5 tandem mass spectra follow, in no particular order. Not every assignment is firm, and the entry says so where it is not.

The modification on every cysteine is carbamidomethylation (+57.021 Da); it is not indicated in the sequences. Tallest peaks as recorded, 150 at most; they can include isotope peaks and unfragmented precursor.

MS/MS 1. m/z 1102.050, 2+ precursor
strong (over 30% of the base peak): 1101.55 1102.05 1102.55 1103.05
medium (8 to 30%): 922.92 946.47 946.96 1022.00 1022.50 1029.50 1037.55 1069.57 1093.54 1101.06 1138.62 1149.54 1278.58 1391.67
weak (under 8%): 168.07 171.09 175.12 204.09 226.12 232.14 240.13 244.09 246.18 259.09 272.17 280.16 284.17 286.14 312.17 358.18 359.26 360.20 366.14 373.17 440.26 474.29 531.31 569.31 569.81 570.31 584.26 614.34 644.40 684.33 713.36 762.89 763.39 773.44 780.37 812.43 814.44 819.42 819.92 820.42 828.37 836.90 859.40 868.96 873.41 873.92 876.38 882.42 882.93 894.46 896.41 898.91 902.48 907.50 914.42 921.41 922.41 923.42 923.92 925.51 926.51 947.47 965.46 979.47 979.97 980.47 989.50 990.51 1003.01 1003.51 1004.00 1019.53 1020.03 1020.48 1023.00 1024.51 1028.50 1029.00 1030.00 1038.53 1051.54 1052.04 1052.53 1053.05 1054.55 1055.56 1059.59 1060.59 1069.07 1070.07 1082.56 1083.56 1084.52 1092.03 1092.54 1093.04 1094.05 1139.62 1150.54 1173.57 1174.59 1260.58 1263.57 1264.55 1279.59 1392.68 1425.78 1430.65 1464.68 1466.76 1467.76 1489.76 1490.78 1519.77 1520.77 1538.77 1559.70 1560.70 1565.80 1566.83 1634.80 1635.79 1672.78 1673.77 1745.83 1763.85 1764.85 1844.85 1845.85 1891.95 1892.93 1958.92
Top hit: [Acetyl]-LRSGLY[Phospho]SAVIVYDERSPR
Conf.: 75%
Close rivals: [Acetyl]-LRSGLYSAVIVY[Phospho]DERSPR (20%)
The site of the modification is ambiguous.
What each peak is for the leading candidate: 946.47 = y16 2+; 1069.57 = b9; 1391.67 = y12; 1093.04 = prec-H2O 2+; 359.26 = y3; 569.31 = b5; 812.43 = b6; 1392.68 = y12 isotope; 1634.80 = y13; 644.40 = y5; 1003.51 = y8-H2O; 1844.85 = b15; 284.17 = a2; 312.17 = b2; 175.12 = y1; 882.42 = b7-NH3; 1051.54 = b9-H2O; 272.17 = y2; 1635.79 = y13 isotope; 1845.85 = b15 isotope; 1891.95 = y16; 1559.70 = b13; 1892.93 = y16 isotope; 1560.70 = b13 isotope; 1024.51 = y17 2+

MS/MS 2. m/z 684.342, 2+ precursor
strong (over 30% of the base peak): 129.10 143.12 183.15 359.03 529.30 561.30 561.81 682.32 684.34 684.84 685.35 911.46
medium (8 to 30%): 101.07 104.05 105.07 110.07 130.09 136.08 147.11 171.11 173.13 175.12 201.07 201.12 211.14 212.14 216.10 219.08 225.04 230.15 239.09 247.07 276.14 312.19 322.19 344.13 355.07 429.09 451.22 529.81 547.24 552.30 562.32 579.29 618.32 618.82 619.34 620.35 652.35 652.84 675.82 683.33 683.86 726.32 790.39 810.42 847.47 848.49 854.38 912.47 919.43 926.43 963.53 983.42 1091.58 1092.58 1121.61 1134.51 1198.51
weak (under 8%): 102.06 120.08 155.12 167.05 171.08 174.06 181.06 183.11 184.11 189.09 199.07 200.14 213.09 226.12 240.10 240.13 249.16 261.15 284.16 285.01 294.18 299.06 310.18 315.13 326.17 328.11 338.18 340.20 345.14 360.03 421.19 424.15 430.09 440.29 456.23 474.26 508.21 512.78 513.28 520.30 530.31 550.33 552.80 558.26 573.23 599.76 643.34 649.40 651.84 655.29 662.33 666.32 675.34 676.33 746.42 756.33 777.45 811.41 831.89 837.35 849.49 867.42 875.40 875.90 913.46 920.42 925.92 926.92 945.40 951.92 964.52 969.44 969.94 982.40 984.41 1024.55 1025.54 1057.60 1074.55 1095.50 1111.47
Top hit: no confident match

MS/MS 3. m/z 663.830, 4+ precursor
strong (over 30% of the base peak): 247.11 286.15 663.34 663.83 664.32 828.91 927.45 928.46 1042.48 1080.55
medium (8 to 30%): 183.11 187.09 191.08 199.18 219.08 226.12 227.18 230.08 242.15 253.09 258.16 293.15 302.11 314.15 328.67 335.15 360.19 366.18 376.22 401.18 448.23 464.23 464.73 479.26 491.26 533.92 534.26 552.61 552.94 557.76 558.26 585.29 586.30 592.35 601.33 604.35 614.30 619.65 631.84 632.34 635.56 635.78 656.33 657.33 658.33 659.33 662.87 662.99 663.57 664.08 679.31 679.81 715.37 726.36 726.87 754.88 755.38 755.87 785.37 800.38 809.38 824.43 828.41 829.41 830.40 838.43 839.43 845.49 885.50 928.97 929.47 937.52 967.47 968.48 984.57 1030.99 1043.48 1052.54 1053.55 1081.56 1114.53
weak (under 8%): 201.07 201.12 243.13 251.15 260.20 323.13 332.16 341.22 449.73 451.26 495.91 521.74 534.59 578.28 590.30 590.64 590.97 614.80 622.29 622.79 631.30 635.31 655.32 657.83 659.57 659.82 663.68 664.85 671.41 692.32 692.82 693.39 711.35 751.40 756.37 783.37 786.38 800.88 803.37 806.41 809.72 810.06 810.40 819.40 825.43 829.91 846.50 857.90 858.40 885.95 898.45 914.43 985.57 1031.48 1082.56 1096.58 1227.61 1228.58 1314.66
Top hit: unidentified

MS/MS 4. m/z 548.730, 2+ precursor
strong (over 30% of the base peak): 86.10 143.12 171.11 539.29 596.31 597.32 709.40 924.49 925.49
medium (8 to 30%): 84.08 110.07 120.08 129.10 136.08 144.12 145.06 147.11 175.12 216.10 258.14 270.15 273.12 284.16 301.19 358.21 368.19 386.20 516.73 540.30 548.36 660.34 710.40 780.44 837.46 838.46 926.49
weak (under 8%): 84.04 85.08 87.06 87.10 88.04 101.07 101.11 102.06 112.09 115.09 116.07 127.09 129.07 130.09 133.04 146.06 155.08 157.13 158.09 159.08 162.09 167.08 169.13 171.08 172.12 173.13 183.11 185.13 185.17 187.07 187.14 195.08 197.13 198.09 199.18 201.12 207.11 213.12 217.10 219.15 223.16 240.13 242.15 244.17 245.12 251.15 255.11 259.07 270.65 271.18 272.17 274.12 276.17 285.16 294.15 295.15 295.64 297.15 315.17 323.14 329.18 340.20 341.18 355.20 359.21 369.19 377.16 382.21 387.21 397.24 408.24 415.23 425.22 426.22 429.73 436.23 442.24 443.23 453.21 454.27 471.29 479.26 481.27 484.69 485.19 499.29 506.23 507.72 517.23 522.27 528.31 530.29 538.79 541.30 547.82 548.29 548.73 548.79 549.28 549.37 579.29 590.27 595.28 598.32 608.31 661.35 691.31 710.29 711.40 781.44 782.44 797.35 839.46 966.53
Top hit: not identified

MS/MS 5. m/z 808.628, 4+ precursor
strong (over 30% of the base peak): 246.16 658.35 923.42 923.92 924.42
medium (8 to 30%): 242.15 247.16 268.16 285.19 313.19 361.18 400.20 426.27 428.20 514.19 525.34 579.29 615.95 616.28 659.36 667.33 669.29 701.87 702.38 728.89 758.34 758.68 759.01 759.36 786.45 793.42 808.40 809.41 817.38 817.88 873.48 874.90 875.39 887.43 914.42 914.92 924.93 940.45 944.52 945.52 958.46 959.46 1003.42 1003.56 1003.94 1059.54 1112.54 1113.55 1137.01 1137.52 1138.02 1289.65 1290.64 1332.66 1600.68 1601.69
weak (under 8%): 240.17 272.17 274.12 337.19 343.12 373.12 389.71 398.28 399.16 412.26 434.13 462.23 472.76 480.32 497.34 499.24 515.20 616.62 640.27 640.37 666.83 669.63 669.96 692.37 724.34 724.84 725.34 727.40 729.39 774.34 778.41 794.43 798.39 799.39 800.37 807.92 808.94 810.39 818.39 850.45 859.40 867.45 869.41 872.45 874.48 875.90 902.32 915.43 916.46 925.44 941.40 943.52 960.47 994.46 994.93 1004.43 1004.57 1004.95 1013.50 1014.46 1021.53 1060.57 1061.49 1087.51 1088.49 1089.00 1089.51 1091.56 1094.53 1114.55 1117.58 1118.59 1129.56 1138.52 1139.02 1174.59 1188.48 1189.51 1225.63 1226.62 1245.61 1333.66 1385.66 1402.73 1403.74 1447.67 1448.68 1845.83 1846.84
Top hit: unknown

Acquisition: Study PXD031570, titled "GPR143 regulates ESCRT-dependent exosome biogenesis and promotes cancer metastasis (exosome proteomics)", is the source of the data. Source organism: Homo sapiens. Note that the instrument was Q Exactive. Low-resolution MS/MS; allow 0.5 m/z on fragment masses.